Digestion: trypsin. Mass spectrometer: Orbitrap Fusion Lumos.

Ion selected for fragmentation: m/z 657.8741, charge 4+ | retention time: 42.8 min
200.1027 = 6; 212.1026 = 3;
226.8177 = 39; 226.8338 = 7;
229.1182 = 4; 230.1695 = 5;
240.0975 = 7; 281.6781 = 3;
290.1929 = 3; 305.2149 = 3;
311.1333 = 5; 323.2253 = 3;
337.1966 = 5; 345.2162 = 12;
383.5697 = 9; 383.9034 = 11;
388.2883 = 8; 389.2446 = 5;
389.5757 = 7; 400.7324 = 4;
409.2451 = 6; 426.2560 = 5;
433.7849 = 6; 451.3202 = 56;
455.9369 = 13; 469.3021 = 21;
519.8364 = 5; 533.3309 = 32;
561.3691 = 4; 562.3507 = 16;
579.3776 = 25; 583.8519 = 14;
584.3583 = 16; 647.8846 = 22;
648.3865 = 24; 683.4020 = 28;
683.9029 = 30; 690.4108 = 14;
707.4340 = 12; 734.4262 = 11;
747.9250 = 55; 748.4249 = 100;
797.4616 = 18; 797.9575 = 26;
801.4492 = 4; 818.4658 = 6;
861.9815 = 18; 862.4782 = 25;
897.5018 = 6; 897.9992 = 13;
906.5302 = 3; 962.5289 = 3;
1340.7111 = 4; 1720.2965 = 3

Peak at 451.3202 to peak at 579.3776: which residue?
Delta = 128.0574; match: glutamine (Q) (residue mass 128.0586).

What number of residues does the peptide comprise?
A total of 15 residues.

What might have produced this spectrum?
(+304.21)-EK(+304.21)AQTQAEVEAQQQK(+304.21)
Estimated confidence: very high

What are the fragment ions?
mz,ion
451.3202,y1
579.3776,y2
290.1929,y2(2+)
707.4340,y3
906.5302,y5
433.7849,b2(2+)
469.3021,b3(2+)
533.3309,b4(2+)
583.8519,b5(2+)
647.8846,b6(2+)
683.4020,b7(2+)
747.9250,b8(2+)
797.4616,b9(2+)
861.9815,b10(2+)
897.5018,b11(2+)
561.3691,y2-18
562.3507,y2-17
281.6781,y2-17(2+)
690.4108,y3-17
818.4658,y4-17
200.1027,internal AQ
229.1182,internal EV
305.2149,intact tag
584.3583,b5(2+) 13C
648.3865,b6(2+) 13C
683.9029,b7(2+) 13C
797.9575,b9(2+) 13C
862.4782,b10(2+) 13C

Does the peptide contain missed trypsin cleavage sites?
Cleavage did not occur after K2; the total is 1.

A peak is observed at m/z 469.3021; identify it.
m/z 469.3021 is labelled b3(2+), which refers to the first 3 residues (EKA), charge 2+.

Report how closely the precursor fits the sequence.
theoretical_mz=657.8748; error=-1.0 ppm.